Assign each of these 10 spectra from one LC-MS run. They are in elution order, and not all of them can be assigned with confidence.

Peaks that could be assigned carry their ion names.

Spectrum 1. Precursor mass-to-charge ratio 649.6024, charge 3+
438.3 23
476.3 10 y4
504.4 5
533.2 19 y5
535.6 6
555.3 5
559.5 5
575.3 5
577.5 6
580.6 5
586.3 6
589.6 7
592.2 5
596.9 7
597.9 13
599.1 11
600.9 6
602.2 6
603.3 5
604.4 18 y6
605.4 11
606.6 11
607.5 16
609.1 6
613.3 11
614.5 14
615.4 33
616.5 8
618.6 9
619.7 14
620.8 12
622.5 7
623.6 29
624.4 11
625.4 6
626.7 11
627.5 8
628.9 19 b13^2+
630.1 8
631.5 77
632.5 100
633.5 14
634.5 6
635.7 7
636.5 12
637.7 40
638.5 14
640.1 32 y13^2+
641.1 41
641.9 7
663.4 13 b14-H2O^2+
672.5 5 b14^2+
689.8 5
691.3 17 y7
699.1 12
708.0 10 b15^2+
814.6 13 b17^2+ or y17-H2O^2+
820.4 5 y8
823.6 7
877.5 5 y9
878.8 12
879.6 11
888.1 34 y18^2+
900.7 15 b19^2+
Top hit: TAEDGGHATETGESAGRGDE [almost certain, 99%]
Bond coverage: 9 of 19
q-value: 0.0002
Taxon: Haloferax volcanii

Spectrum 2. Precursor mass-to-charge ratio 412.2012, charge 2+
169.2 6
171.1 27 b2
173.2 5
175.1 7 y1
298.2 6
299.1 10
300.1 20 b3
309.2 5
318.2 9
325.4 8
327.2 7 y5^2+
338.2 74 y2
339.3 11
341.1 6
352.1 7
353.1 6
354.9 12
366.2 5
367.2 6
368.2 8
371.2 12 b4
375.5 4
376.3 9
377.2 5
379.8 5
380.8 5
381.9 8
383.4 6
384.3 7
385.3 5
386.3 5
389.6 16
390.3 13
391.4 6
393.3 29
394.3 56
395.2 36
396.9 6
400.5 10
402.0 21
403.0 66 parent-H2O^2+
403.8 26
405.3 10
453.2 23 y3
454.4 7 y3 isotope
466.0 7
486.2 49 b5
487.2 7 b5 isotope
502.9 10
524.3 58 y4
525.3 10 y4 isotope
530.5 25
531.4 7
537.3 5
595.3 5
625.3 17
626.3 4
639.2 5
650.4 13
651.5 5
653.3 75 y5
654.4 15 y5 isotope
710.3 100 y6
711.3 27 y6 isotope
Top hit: IGEADYR [almost certain, 99%]
Bond coverage: 6 of 6
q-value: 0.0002
Taxon: Haloferax volcanii

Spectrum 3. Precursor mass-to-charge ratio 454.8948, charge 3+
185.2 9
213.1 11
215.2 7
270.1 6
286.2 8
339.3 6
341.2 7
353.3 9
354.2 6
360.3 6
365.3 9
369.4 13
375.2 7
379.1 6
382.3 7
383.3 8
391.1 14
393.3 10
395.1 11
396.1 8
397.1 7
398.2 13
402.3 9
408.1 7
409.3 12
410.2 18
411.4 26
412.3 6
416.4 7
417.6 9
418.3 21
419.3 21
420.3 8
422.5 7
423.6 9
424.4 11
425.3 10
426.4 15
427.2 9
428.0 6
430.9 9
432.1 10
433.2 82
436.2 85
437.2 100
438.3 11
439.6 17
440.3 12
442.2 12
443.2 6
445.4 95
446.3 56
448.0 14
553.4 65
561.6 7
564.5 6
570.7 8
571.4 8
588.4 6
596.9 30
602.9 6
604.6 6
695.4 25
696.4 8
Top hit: not identified

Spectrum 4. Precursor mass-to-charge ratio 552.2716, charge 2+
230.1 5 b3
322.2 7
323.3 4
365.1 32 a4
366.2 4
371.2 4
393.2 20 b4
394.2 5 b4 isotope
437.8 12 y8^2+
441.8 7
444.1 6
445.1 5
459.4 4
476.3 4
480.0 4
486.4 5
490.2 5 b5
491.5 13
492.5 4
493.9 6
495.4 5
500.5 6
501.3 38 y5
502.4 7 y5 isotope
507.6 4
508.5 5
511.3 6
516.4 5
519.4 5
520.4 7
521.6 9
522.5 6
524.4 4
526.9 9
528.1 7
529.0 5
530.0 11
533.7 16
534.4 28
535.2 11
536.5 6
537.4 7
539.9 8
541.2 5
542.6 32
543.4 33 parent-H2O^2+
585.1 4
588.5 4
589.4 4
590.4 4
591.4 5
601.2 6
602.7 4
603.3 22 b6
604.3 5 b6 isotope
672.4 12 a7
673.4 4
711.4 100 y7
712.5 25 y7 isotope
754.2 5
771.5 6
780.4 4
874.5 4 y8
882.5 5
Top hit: GGDYPIPGAEK [highly likely, 85%]
Bond coverage: 4 of 10
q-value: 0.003
Taxon: Haloferax volcanii

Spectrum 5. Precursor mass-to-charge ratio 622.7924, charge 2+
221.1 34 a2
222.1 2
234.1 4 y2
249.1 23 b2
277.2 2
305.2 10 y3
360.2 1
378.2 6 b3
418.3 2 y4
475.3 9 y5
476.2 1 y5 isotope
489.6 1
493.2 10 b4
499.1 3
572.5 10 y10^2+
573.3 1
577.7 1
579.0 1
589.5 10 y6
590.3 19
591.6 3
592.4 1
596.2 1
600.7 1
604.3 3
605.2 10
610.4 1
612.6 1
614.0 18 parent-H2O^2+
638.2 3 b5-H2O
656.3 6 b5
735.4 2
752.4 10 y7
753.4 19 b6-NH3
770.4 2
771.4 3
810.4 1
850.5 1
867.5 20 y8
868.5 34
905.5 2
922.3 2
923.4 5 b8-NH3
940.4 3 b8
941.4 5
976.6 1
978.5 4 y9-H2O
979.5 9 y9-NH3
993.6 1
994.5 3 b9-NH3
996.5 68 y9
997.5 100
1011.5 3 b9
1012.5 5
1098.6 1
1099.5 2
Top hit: TFEDYNGIASK [almost certain, 99%]
Bond coverage: 9 of 10
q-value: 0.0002

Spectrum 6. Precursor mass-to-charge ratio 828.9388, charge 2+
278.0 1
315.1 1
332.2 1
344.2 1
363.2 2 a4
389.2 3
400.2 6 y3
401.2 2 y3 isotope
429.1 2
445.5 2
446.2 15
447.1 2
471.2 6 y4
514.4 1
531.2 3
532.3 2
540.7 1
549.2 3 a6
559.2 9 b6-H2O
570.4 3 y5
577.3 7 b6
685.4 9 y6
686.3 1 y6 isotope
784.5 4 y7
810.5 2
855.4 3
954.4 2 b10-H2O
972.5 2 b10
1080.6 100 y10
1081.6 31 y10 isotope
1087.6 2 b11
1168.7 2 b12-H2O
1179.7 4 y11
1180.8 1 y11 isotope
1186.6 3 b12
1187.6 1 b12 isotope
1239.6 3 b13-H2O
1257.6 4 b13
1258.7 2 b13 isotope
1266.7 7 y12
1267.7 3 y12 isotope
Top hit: YGGISVPQAVDVAPQR [almost certain, 99%]
Bond coverage: 8 of 15
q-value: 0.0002
Taxon: Haloferax volcanii

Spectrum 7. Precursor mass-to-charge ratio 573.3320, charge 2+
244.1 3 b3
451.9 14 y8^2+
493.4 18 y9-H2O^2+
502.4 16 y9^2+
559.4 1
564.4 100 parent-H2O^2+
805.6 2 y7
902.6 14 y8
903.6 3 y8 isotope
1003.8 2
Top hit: AATPFVEGLLK [highly likely, 90%]
Bond coverage: 3 of 10
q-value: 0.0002
Taxon: Haloferax volcanii

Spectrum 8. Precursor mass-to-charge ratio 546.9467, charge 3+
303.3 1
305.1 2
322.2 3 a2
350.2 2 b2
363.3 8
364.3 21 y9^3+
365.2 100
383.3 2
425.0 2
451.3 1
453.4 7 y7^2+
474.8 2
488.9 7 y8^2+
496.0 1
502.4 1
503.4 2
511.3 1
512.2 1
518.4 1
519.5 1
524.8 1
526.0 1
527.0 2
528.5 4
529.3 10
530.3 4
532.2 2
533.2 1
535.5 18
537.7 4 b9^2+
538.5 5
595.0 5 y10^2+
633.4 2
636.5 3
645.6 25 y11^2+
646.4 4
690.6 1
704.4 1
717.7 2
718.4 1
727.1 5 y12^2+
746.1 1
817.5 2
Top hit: WYTVIAPENFDRK [almost certain, 99%]
Bond coverage: 7 of 12
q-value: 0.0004
Taxon: Haloferax volcanii

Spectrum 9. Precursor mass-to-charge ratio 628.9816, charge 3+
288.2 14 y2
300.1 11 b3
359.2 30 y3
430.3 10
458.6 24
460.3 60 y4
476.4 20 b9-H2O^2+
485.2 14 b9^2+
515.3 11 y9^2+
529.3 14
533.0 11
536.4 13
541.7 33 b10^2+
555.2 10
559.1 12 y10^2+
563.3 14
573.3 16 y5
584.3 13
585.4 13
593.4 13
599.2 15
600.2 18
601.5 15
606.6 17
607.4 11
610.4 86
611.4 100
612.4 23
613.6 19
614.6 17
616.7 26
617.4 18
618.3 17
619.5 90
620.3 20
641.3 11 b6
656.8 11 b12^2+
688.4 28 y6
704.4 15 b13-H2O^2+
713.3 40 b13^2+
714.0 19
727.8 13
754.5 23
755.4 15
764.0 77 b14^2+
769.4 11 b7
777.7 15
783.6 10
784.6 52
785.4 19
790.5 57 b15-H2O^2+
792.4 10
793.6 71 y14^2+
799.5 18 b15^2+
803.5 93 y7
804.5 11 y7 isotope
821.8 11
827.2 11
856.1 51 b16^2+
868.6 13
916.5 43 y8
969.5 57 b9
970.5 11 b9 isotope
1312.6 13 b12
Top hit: GNQPDEQSLIDDLTALR [almost certain, 99%]
Bond coverage: 12 of 16
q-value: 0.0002

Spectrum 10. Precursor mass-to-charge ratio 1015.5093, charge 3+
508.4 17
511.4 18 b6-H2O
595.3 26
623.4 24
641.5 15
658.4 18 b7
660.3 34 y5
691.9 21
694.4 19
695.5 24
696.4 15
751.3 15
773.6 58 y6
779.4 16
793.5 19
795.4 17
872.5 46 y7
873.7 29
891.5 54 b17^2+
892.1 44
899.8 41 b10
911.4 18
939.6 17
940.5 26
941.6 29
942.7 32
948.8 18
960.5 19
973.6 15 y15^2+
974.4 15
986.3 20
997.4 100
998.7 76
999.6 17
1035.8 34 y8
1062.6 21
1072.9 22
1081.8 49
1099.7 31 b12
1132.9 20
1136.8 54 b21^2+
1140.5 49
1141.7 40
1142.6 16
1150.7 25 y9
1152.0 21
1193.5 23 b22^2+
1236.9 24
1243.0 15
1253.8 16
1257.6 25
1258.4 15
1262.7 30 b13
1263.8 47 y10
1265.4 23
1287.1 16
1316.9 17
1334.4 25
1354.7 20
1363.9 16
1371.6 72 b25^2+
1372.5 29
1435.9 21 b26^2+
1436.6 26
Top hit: TDVGGVEGALSIYYENLLDYVIENIER [highly likely, 90%]
Bond coverage: 12 of 26
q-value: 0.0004
Taxon: Haloferax volcanii

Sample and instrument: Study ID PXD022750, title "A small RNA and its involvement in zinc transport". The sample derives from Haloferax volcanii. The study characterises the small RNA s479 of the halophilic archaeon Haloferax volcanii by comparing a s479 deletion strain with the wild type. Triplicate cultures of each strain were split into cytosolic and membrane fractions, and each fraction was analysed by label-free GeLC-MS/MS to find proteins under s479 control. The proteins underwent trypsin digestion. Measured on LTQ Orbitrap Velos (CID). Low-resolution MS/MS; allow 0.5 m/z on fragment masses.